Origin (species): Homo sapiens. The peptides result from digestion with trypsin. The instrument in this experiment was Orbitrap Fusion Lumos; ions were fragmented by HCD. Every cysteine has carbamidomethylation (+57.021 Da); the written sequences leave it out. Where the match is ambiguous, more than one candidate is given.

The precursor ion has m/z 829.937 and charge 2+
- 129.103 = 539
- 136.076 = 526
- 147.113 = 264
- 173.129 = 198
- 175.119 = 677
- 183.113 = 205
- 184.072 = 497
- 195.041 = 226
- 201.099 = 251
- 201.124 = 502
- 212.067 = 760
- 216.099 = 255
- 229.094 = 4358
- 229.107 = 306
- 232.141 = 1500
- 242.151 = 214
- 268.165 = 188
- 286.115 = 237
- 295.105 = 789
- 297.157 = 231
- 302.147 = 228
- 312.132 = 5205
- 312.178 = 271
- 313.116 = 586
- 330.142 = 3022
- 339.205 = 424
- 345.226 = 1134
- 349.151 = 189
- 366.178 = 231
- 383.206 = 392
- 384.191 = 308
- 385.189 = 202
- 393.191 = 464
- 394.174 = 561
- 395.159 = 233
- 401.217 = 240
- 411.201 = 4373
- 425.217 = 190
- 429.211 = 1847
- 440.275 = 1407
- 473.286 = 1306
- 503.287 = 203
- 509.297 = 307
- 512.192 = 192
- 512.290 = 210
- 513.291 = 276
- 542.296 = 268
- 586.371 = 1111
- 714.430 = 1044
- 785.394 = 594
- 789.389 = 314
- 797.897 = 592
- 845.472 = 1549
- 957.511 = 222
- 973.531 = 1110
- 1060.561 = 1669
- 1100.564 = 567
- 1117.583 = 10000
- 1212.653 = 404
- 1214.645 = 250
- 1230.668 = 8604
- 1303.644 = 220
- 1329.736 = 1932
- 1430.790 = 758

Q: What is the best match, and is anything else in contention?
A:
#1 NNTVIGSQMQLQLGR (high, 99%)

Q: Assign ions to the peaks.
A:
y1: 175.119
y2: 232.141
y3: 345.226
y4: 473.286
y5: 586.371
y6: 714.430
y7: 845.472
y8: 973.531
y9: 1060.561
y10: 1117.583
y11: 1230.668
y12: 1329.736
y13: 1430.790
b2: 229.094
b3: 330.142
b4: 429.211
b5: 542.296
y10-NH3: 1100.564
y11-H2O: 1212.653
b2-NH3: 212.067
b3-H2O: 312.132
b3-NH3: 313.116
b4-H2O: 411.201
a2: 201.099
a3: 302.147
a4: 401.217
int(TV-CO): 173.129
int(TV-H2O): 183.113
int(TV): 201.124
int(NT): 216.099
int(QL): 242.151

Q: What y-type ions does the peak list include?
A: y1, y2, y3, y4, y5, y6, y7, y8, y9, y10, y11, y12 and y13.